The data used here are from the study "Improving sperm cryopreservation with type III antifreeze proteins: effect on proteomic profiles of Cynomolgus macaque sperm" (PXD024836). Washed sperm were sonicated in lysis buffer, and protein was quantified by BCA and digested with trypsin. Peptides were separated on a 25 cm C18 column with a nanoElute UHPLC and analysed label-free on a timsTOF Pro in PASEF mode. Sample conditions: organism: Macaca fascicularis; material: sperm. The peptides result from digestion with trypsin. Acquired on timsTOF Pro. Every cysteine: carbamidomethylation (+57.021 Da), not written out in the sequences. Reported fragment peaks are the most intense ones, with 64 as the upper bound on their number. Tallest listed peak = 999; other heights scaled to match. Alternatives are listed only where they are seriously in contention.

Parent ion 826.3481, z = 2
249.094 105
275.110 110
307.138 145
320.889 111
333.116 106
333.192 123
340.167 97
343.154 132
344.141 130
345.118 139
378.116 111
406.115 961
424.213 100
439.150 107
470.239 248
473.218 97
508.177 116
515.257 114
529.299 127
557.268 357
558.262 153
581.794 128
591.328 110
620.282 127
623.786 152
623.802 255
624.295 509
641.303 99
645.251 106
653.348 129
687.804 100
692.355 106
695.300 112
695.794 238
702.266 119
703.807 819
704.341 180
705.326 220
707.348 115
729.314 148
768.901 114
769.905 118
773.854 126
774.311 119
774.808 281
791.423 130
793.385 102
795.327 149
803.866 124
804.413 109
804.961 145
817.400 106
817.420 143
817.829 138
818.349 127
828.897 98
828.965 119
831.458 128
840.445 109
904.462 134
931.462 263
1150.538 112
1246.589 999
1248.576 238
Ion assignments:
y3 +GTR 333.192
y4 +H 470.239
y5 +S 557.268
y6 +F 704.341
y7 +L 817.420
y8 +N 931.462
y11 +PSM 1246.589
y11^2 623.802
y12^2 +C 703.807
b3 +NMC 406.115
y12-NH3^2 695.300
a3 378.116
parent-NH3^2 817.829
internal SMN 333.116
internal CPS 345.118
Top hit: NMCPSMNLFSHGTR
How sure: 99%
Alternative assignments: none in contention
Mods: only the fixed ones
Chemical formula: C67H106N22O21S3
Monoisotopic mass: 1650.7065 Da
Precursor mass error: -15.0 ppm
Matched intensity: 42%
Neutral mass: 1650.682 Da
Cleavage: one end was not made by the enzyme
Residues whose order the peaks leave open: N1-M2, P4-M6, G12-R14